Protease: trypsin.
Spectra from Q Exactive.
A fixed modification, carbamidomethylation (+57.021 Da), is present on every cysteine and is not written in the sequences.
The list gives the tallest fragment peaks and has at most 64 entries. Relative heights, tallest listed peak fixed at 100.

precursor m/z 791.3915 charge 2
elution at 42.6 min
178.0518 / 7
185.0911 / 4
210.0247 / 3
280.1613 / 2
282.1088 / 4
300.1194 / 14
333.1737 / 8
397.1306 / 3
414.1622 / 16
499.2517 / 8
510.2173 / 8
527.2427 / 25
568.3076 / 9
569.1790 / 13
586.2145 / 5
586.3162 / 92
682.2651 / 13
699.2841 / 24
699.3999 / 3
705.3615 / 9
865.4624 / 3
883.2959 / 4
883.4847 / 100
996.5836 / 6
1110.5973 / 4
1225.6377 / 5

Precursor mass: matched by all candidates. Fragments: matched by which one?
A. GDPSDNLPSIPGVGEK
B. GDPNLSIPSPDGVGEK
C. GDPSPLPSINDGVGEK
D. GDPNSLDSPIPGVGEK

Best fit: A
Matched b and y ions per candidate: 10 for A, 2 for B, 3 for C and 6 for D.

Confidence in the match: 0.99
What each peak is: y9 = 883.48 | y6 = 586.32 | internal PSDNL = 527.24 | b7 = 699.28 | internal PSDN = 414.16 | internal DPS = 300.12 | b7-NH3 = 682.27 | b6-NH3 = 569.18 | y14^2 = 705.36 | y6-H2O = 568.31 | y3 = 333.17 | y10 = 996.58 | y12 = 1225.64 | b6 = 586.21 | internal PS = 185.09 | y11 = 1110.60 | internal DPS-H2O = 282.11 | y9-H2O = 865.46 | y7 = 699.40